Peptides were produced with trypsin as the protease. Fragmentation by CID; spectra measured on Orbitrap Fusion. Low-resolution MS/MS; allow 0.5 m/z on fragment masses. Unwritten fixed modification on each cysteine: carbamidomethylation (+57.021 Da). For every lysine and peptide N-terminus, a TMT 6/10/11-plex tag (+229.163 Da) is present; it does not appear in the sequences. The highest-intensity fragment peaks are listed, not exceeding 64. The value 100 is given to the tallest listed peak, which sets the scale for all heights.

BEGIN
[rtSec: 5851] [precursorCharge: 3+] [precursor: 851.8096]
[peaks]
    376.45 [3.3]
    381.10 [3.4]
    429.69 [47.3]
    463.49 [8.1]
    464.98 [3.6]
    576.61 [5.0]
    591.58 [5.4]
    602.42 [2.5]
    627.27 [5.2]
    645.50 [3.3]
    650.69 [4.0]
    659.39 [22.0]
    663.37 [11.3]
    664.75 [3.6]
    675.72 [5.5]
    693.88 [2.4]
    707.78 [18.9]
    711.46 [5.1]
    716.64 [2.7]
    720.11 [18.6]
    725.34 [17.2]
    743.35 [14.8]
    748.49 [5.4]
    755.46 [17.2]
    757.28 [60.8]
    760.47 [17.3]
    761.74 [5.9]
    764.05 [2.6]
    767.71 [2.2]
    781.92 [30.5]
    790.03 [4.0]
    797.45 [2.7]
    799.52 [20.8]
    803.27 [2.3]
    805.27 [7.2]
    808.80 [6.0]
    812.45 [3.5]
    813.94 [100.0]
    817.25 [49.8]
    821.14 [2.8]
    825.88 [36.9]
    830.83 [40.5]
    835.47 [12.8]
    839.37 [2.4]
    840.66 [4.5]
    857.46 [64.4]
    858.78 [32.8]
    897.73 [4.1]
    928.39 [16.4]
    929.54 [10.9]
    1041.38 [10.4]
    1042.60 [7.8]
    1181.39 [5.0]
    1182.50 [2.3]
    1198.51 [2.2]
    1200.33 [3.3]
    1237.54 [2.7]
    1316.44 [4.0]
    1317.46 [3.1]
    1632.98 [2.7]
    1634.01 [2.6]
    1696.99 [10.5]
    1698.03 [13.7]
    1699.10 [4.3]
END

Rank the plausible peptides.
1) SLRPEM[Oxidation]ENNPVLAPPSLSK (99%)

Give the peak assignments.
857.46 is y6; 757.28 is b11²⁺; 429.69 is y6²⁺; 707.78 is b10²⁺; 760.47 is y5; 928.39 is y7; 743.35 is y5-NH3; 1698.03 is b13 isotope; 663.37 is y4; 929.54 is y7 isotope; 1696.99 is b13; 1041.38 is y8; 463.49 is y2; 897.73 is b14²⁺; 1316.44 is b9; 464.98 is y7²⁺; 812.45 is b5; 645.50 is y4-H2O; 1317.46 is b9 isotope; 1237.54 is y10

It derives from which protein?
Insulin-like growth factor 1 receptor (IGF1R, P08069), residues 1093 to 1111.

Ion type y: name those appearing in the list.
y2, y4, y5, y6, y7, y8 and y10.

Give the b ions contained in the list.
b5, b9, b10, b11, b13 and b14.

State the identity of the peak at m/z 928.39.
m/z 928.39 represents y7, namely the last 7 residues (APPSLSK), charge 1+.